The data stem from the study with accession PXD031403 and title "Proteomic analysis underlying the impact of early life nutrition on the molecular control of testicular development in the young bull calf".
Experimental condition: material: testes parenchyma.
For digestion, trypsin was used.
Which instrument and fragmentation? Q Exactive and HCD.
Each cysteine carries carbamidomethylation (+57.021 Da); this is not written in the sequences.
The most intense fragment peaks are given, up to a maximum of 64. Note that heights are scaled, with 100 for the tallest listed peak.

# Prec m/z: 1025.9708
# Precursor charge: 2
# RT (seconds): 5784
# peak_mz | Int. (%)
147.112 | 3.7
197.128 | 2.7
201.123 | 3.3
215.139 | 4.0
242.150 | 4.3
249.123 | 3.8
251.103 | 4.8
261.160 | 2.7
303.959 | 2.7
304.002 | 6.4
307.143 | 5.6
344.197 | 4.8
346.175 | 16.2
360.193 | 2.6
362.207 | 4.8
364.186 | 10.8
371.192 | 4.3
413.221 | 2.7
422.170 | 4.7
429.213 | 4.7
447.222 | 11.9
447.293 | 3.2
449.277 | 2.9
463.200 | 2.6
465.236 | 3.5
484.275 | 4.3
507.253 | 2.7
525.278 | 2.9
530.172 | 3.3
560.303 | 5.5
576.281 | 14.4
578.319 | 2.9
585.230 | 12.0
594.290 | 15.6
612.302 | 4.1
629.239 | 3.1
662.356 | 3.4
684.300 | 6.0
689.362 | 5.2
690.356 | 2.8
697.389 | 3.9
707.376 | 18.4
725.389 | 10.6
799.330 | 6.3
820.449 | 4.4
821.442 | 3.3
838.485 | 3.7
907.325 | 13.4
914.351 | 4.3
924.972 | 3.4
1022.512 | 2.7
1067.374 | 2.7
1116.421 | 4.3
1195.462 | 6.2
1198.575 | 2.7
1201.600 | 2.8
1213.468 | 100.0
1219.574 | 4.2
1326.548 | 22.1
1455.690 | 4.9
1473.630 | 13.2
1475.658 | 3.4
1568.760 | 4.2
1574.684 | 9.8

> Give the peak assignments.
| m/z | ion |
|---|---|
| 147.11 | y1 +K |
| 307.14 | y2 +C |
| 422.17 | y3 +D |
| 585.23 | y4 +Y |
| 684.30 | y5 +V |
| 799.33 | y6 +D |
| 914.35 | y7 +D |
| 1116.42 | y9 +SD |
| 1213.47 | y10 +P |
| 1326.55 | y11 +L |
| 1473.63 | y12 +F |
| 1574.68 | y13 +T |
| 201.12 | b2 +IS |
| 364.19 | b3 +Y |
| 578.32 | b5 +LT |
| 725.39 | b6 +F |
| 1195.46 | y10-H2O |
| 346.18 | b3-H2O |
| 560.30 | b5-H2O |
| 707.38 | b6-H2O |
| 820.45 | b7-H2O |
| 697.39 | a6 |
| 197.13 | internal LT-H2O |
| 215.14 | internal LT |
| 249.12 | internal TF |
| 251.10 | internal SY |
| 261.16 | internal FL |
| 344.20 | internal LTF-H2O |
| 362.21 | internal LTF |
| 465.24 | internal SYLT |
| 530.17 | internal PSDDD |
| 629.24 | internal PSDDDV |

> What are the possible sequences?
ISYLTFLPSDDDVYDCK
Reliability: 99%

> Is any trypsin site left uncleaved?
None.

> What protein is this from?
BOLA-DQA1 protein (BOLA-DQA1, A6H6Y1), residues 174 to 190; it is shared, with other genes numbering 2.